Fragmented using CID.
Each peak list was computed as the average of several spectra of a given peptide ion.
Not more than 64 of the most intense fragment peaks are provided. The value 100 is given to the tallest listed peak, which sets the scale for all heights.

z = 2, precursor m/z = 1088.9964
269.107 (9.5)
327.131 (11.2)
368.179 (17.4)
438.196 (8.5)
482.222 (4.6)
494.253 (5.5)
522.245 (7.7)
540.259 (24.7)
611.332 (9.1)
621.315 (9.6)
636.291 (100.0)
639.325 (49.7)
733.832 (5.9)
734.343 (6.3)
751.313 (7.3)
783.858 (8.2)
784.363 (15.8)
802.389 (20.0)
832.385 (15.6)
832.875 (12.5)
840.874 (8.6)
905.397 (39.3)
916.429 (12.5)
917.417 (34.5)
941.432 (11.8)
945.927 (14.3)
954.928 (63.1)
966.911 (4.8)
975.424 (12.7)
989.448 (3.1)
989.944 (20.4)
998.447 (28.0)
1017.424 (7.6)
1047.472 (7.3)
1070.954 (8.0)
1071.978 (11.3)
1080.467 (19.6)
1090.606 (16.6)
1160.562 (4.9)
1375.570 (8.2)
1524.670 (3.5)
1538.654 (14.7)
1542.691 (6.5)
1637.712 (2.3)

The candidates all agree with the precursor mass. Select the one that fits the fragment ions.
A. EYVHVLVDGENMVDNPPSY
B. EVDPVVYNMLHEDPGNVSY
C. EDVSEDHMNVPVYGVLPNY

B

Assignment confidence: firm
Fragment matches:
ion	m/z
y2	269.107
y3	368.179
y4	482.222
b5-H2O	522.245
b5	540.259
a6	611.332
b6-H2O	621.315
y6	636.291
b6	639.325
y7	751.313
b7-H2O	784.363
b7	802.389
b16++	905.397
b8	916.429
y16++	917.417
b17-H2O++	945.927
b17++	954.928
b18-H2O++	989.448
b18-NH3++	989.944
b18++	998.447
y9	1017.424
b9	1047.472
parent-NH3++	1080.467
b10	1160.562
y12	1375.570
b13-NH3	1524.670
y13	1538.654
y14	1637.712